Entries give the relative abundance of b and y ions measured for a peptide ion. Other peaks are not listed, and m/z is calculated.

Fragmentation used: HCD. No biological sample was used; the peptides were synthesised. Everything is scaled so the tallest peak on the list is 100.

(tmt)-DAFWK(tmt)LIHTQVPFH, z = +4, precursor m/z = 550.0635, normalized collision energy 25
156.077 98 y1
303.145 4 y2
345.197 3 b1
364.690 13 y6^2
400.198 27 y3
433.219 22 y7^2
490.627 38 b8^3
499.266 11 y4
524.310 23 b9^3
546.303 80 y9^2
553.824 48 b5^2
563.303 4 b3
566.996 25 b10^3
594.673 4 y12^3
600.019 72 b11^3
610.366 48 b6^2
618.352 5 y13^3
627.325 8 y5
632.370 19 b12^3
666.908 70 b7^2
681.392 100 b13^3
728.373 30 y6
735.437 29 b8^2
785.961 3 b9^2
849.990 5 b10^2
865.432 24 y7
899.524 12 b11^2

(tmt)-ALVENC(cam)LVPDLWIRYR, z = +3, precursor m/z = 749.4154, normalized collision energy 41
175.119 28 y1
301.207 52 b1
304.187 1 y4^2
338.182 15 y2
397.227 4 y5^2
414.291 100 b2
453.769 25 y6^2
494.283 1 y3
513.360 95 b3
559.809 6 y8^2
607.367 3 y4
609.343 1 y9^2
642.402 93 b4
756.445 65 b5
793.447 3 y5
906.531 13 y6
916.476 33 b6
1021.558 1 y7
1029.560 6 b7
1118.611 11 y8
1128.628 2 b8
1217.679 1 y9
1340.708 1 b10

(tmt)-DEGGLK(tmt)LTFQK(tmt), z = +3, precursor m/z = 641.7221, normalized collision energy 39
345.197 87 b1
376.276 84 y1
474.240 51 b2
504.334 54 y2
529.816 100 b6^2
531.261 13 b3
586.358 52 b7^2
588.283 30 b4
611.900 25 y6^2
636.882 49 b8^2
651.403 61 y3
668.442 8 y7^2
701.367 24 b5
710.416 21 b9^2
725.463 36 y9^2
752.450 66 y4
774.445 27 b10^2
789.985 39 y10^2
865.534 35 y5
1058.625 5 b6
1171.709 4 b7

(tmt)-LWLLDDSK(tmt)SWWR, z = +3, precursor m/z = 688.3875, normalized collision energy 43
175.119 62 y1
343.254 100 b1
361.198 12 y2
496.287 4 y5^2
529.334 67 b2
539.803 75 y6^2
547.278 9 y3
597.317 40 y7^2
634.310 11 y4
642.418 45 b3
654.830 6 y8^2
711.372 8 y9^2
715.426 12 b8^2
755.502 10 b4
758.942 13 b9^2
767.914 10 y10^2
851.982 6 b10^2
860.954 20 y11^2
870.529 19 b5
945.022 6 b11^2
985.556 15 b6
1078.599 8 y6
1193.626 4 y7
1308.653 6 y8
1421.737 5 y9
1534.822 3 y10

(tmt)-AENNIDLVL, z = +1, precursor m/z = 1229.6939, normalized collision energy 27
301.207 5 b1
430.250 11 b2
544.293 8 b3
658.336 21 b4
771.420 35 b5
886.447 85 b6
999.531 70 b7
1098.599 100 b8

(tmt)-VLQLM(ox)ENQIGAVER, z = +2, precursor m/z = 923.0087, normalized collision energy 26
175.119 52 y1
304.162 12 y2
329.239 100 b1
403.230 10 y3
442.323 59 b2
474.267 6 y4
531.289 28 y5
570.381 53 b3
644.373 12 y6
683.465 35 b4
772.431 7 y7
830.501 9 b5
886.474 24 y8
959.543 12 b6
1015.517 13 y9
1073.586 4 b7
1162.552 11 y10
1201.645 7 b8
1275.636 12 y11
1314.729 10 b9
1371.750 2 b10
1403.695 12 y12
1442.787 4 b11
1516.779 19 y13
1541.856 3 b12
1670.898 6 b13

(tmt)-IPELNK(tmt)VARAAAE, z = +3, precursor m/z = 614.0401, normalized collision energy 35
148.060 5 y1
219.098 5 y2
343.254 49 b1
517.273 1 y5
522.822 1 y8^2
569.350 10 b3
577.371 9 b6^2
579.843 3 y9^2
588.310 3 y6
626.905 7 b7^2
636.385 15 y10^2
662.424 5 b8^2
682.434 1 b4
687.378 2 y7
700.907 2 y11^2
749.433 100 y12^2
811.511 2 b11^2

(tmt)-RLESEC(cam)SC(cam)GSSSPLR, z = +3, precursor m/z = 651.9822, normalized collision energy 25
175.119 67 y1
193.639 7 b1^2
314.703 45 b3^2
358.219 16 b4^2
385.256 16 y3
422.740 78 b5^2
432.206 17 y8^2
472.288 17 y4
502.755 41 b6^2
546.271 32 b7^2
555.737 11 y10^2
559.320 27 y5
626.287 94 b8^2
654.797 30 b9^2
698.313 35 b10^2
703.373 100 y7
741.829 23 b11^2
784.838 6 y14^2
785.345 90 b12^2
833.872 9 b13^2
844.473 7 b5
863.404 46 y8
890.414 96 b14^2
950.436 40 y9
1091.535 7 b7
1110.467 30 y10
1326.541 8 y12

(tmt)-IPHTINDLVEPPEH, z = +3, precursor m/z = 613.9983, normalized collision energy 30
156.077 65 y1
289.187 36 b3^2
339.710 43 b4^2
343.254 28 b1
382.172 17 y3
396.252 6 b5^2
440.307 9 b2
453.274 12 b6^2
479.225 100 y4
510.787 76 b7^2
567.329 36 b8^2
577.366 18 b3
616.864 18 b9^2
678.414 9 b4
681.385 21 b10^2
707.336 7 y6
729.911 5 b11^2
820.420 10 y7
1049.490 14 y9

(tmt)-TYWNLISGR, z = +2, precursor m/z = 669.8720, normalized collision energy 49
175.119 77 y1
232.140 21 y2
319.172 31 y3
331.218 78 b1
432.257 19 y4
494.281 100 b2
545.341 20 y5
659.383 15 y6
680.361 51 b3
794.403 92 b4
845.463 12 y7
907.488 12 b5
1008.526 8 y8

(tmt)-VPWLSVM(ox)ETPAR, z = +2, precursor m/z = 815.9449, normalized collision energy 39
175.119 13 y1
329.239 100 b1
343.209 15 y3
426.291 3 b2
444.257 21 y4
573.299 5 y5
612.371 6 b3
720.334 1 y6
725.455 6 b4
812.487 6 b5
906.435 2 y8
911.555 3 b6
1019.519 2 y9
1302.651 5 y11